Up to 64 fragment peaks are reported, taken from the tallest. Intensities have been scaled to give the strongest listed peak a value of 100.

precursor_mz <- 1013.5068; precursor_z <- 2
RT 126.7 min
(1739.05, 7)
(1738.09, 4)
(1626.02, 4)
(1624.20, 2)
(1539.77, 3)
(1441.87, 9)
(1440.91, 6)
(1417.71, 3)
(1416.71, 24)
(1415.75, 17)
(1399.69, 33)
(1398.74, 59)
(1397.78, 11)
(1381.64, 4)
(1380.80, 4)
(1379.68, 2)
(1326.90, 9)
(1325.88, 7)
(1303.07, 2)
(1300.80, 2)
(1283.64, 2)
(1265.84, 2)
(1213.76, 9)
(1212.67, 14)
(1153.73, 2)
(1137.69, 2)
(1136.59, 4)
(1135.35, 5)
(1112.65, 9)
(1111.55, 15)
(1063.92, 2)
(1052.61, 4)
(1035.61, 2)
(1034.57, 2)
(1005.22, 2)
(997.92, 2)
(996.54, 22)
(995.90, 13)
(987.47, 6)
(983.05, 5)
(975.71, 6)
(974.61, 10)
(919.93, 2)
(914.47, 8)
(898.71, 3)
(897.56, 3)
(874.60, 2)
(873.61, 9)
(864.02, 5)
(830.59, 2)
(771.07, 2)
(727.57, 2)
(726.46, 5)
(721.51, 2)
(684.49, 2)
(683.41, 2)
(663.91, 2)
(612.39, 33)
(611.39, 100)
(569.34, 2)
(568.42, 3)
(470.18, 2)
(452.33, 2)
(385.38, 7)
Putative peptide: QATWVDLTHTFDPEIPR
Confidence: confident
Formula: C92H136N24O28
Monoisotopic mass: 2024.9956 Da
Mass error: +1.7 ppm
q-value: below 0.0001
Protein: Uncharacterized protein (NWMN_0347, A0A0H3K6W6)
Protein positions: 15-31
Taxon: Staphylococcus aureus
Residues whose order the peaks leave open: Q1-W4, P13-E14, I15-R17
Peak labels: y3 385.38; b5-H2O 568.42; y5 611.39; y5 M+1 612.39; b6-H2O 683.41; b6-NH3 684.49; y6 726.46; y6 M+1 727.57; y7 873.61; y7 M+1 874.60; b8-H2O 897.56; y8 974.61; y8 M+1 975.71; b9-H2O 1034.57; b9 1052.61; y9 1111.55; y9 M+1 1112.65; b10 1153.73; y10 1212.67; y10 M+1 1213.76; b11 1300.80; y11 1325.88; b12-H2O 1397.78; b12-NH3 1398.74; b12-NH3 M+1 1399.69; b12 1415.75; y12 1440.91; y13 1539.77

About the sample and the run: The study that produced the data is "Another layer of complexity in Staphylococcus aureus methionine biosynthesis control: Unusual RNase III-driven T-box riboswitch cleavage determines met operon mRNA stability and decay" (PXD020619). The sample is from Staphylococcus aureus subsp. aureus str. Newman. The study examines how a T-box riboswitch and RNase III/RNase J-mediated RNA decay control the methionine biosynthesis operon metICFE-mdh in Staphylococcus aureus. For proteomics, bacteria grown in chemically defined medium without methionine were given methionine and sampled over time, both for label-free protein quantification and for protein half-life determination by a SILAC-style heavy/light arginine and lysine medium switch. The proteins underwent trypsin digestion. Tandem mass spectra were obtained by CID. Low-resolution MS/MS; allow 0.5 m/z on fragment masses.